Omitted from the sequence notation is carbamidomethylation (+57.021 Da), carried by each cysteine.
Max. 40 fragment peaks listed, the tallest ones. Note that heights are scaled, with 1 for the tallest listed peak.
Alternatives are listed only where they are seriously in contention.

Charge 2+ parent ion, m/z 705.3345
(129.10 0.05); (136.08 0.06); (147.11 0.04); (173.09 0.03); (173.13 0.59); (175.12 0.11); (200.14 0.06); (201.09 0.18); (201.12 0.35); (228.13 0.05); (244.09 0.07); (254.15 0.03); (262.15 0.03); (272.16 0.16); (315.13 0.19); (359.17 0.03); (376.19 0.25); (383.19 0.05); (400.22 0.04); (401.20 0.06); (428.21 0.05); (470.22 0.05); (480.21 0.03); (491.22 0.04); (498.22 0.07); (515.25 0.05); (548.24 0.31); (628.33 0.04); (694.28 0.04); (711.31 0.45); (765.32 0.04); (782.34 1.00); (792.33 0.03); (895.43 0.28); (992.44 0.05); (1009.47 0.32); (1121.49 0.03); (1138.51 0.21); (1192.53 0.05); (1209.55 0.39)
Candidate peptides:
#1 SIAENIAYGDNSR	secure, 99%
PTMs: none
Chemical formula: C58H92N18O23
Error: -2.7 ppm
Explained intensity: 96%
Backbone bonds with an ion: 11 of 12
Marked peaks:
- 175.12: y1 +R
- 262.15: y2 +S
- 376.19: y3 +N
- 491.22: y4 +D
- 548.24: y5 +G
- 711.31: y6 +Y
- 782.34: y7 +A
- 895.43: y8 +I
- 1009.47: y9 +N
- 1138.51: y10 +E
- 1209.55: y11 +A
- 201.12: b2 +SI
- 272.16: b3 +A
- 401.20: b4 +E
- 515.25: b5 +N
- 628.33: b6 +I
- 359.17: y3-NH3
- 694.28: y6-NH3
- 765.32: y7-NH3
- 992.44: y9-NH3
- 1121.49: y10-NH3
- 1192.53: y11-NH3
- 254.15: b3-H2O
- 383.19: b4-H2O
- 498.22: b5-NH3
- 173.13: a2
- 173.09: int AE-CO
- 200.14: int NI-CO
- 201.09: int AE
- 228.13: int NI
- 244.09: int EN
- 315.13: int AEN
- 428.21: int IAEN
- 136.08: imm. Y

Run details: Sample organism: Homo sapiens. Fragmentation mode: HCD.